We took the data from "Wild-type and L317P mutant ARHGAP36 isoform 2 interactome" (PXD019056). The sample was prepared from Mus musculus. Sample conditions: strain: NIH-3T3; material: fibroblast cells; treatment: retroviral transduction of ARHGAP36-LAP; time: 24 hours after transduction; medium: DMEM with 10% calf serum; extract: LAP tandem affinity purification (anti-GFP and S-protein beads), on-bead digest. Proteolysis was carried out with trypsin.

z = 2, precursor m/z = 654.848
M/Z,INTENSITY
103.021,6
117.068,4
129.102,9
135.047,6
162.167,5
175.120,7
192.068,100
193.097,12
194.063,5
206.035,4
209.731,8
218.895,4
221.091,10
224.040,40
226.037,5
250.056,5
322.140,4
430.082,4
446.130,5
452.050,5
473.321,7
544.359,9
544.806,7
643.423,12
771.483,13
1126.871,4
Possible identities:
  GYTSEQVAAVKR: 0.99
Modifications: none
Molecular formula: C56H93N17O19
Monoisotopic mass: 1307.6834 Da
Share of listed intensity explained: 27%
Bond coverage: 7 of 11
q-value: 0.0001
Stretches of unproven order: G1-Y2, S4-E5, A9-K11
Marked peaks: 175.120 y1; 193.097 a2; 221.091 b2; 322.140 b3; 473.321 y4; 544.359 y5; 544.806 y10++; 643.423 y6; 771.483 y7